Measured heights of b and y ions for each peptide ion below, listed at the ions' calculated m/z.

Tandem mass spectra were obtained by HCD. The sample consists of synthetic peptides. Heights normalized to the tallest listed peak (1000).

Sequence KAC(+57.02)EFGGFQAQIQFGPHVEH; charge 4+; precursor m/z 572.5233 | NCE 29
750.324 1000 b7+
156.077 660 y1+
631.817 520 y11++
675.321 360 y6+
822.389 360 y7+
532.270 330 y9++
897.392 320 b8+
596.299 180 y10++
618.299 180 y5+
693.302 160 b6+
950.448 140 y8+
411.698 130 y7++
489.213 120 b4+
475.728 110 y8++
1063.532 110 y9+
449.200 90 b8++
285.119 80 y2+
636.281 80 b5+
695.847 80 y12++
384.188 70 y3+
338.164 50 y6++
347.155 50 b6++
375.666 50 b7++
464.234 50 y12+++
548.748 50 b10++
1025.451 50 b9+
200.139 40 b2+
421.547 40 y11+++
521.247 40 y4+
551.271 40 y15+++
309.653 30 y5++
355.182 30 y9+++
360.170 30 b3+

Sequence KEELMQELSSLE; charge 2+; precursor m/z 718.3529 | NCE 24
261.145 1000 y2+
1175.561 840 b10+
1001.497 780 b8+
148.060 720 y1+
501.252 560 b8++
888.413 540 b7+
1088.529 520 b9+
631.312 500 b5+
435.209 440 y4+
348.177 370 y3+
759.371 350 b6+
500.271 270 b4+
1288.645 240 b11+
444.710 220 b7++
544.768 220 b9++
548.293 220 y5+
588.284 210 b10++
677.335 200 y6+
805.394 190 y7+
644.826 140 b11++
387.187 100 b3+
936.434 100 y8+
258.145 50 b2+

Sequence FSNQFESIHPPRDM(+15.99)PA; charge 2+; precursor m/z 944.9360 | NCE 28
799.377 1000 y7+
1090.495 590 b9+
936.436 470 y8+
851.886 80 b14++
1136.552 80 y10+
477.209 70 b4+
702.324 60 y6+
1265.594 60 y11+
778.368 50 b13++
827.886 50 y14++
334.143 40 y3+
871.402 40 y15++
953.436 40 b8+
1049.520 40 y9+
1412.663 40 y12+
187.108 30 y2+
624.278 30 b5+
706.835 30 y12++
605.271 20 y5+
753.320 20 b6+
770.864 20 y13++
840.352 20 b7+
1187.548 20 b10+

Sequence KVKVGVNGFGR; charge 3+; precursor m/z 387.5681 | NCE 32
436.230 1000 y4+
550.273 813 y5+
175.119 480 y1+
805.432 453 y8+
706.363 400 y7+
232.140 373 y2+
455.334 253 b4+
379.209 213 y3+
467.267 213 y9++
228.171 160 b2+
356.266 133 b3+
516.801 80 y10++
512.355 67 b5+
649.342 67 y6+
611.424 53 b6+
190.108 13 y3++
306.216 13 b6++
933.526 13 y9+

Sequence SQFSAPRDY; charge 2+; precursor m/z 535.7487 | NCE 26
216.098 1000 b2+
855.400 560 y7+
708.331 310 y6+
550.262 230 y4+
363.166 120 b3+
621.299 110 y5+
428.203 40 y7++
450.198 20 b4+
492.233 10 y8++
521.235 10 b5+

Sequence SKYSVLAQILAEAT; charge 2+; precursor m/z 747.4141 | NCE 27
990.562 1000 b9+
191.103 874 y2+
1103.646 716 b10+
877.478 642 b8+
1174.683 600 b11+
1303.726 568 b12+
678.382 547 b6+
749.419 537 b7+
565.298 474 b5+
120.066 463 y1+
216.134 421 b2+
652.366 305 b12++
495.785 274 b9++
320.145 242 y3+
552.327 232 b10++
587.845 232 b11++
391.182 221 y4+
617.350 221 y6+
504.266 189 y5+
379.198 168 b3+
687.885 158 b13++
466.230 126 b4+
745.409 126 y7+
439.243 95 b8++
816.446 63 y8+
1374.763 53 b13+
929.530 42 y9+

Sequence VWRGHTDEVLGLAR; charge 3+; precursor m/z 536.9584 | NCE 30
491.230 1000 b8++
529.346 982 y5+
416.262 842 y4+
426.709 562 b7++
540.765 474 b9++
628.414 281 y6+
757.457 246 y7+
175.119 211 y1+
636.336 211 b5+
755.400 193 y13++
872.484 158 y8+
369.196 140 b6++
981.454 123 b8+
318.672 70 b5++
359.240 70 y3+
597.307 70 b10++
662.360 70 y12++
625.817 35 b11++
1080.522 35 b9+
286.155 18 b2+
737.384 18 b6+
973.531 18 y9+

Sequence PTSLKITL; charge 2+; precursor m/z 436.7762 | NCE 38
233.150 1000 y2+
286.140 600 b3+
199.108 590 b2+
132.102 570 y1+
371.229 560 b7++
399.224 390 b4+
474.329 390 y4+
527.319 290 b5+
640.403 130 b6+
320.705 90 b6++
674.445 80 y6+
587.413 60 y5+
775.492 60 y7+
346.234 50 y3+
741.451 50 b7+

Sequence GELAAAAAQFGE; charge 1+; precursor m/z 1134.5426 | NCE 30
584.304 1000 b7+
513.267 820 b6+
655.341 490 b8+
442.230 460 b5+
371.193 380 b4+
352.150 350 y3+
783.400 310 b9+
300.155 190 b3+
930.468 190 b10+
480.209 170 y4+
187.071 160 b2+
205.082 130 y2+
148.060 80 y1+
622.283 80 y6+
551.246 60 y5+
693.320 50 y7+

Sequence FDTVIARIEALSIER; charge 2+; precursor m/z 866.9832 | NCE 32
735.936 1000 y13++
175.119 170 y1+
688.399 80 y6+
364.150 70 b3+
1045.568 70 b9+
930.525 60 y8+
1558.848 60 b14+
817.441 40 y7+
1229.689 40 b11+
263.103 30 b2+
463.219 30 b4+
803.441 30 b7+
1316.721 30 b12+
504.278 20 y4+
617.362 20 y5+
1429.805 20 b13+
1116.605 10 b10+

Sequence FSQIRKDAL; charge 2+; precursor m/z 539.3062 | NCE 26
473.759 1000 b8++
465.772 960 y8++
438.240 750 b7++
843.505 480 y7+
422.256 470 y7++
715.446 450 y6+
930.537 290 y8+
602.362 270 y5+
235.108 260 b2+
875.473 250 b7+
760.446 170 b6+
363.166 130 b3+
203.139 120 y2+
132.102 100 y1+
632.352 80 b5+
446.261 70 y4+
946.510 70 b8+
318.166 40 y3+

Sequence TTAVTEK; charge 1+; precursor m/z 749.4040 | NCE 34
377.203 1000 y3+
274.140 530 b3+
476.271 270 y4+
547.309 260 y5+
147.113 240 y1+
373.208 240 b4+
276.155 220 y2+
203.103 190 b2+
474.256 130 b5+
603.298 50 b6+
648.356 50 y6+

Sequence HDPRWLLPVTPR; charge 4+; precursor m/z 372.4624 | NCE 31
459.751 1000 b7++
373.219 960 y3+
403.209 750 b6++
253.093 640 b2+
272.172 510 y2+
175.119 380 y1+
569.341 300 y5+
472.288 210 y4+
346.667 150 b5++
508.277 120 b8++
285.174 100 y5++
805.410 100 b6+
253.627 80 b4++
918.494 60 b7+
136.589 30 y2++
187.113 20 y3++
412.252 20 y10+++
506.247 20 b4+
557.811 20 b9++
692.326 20 b5+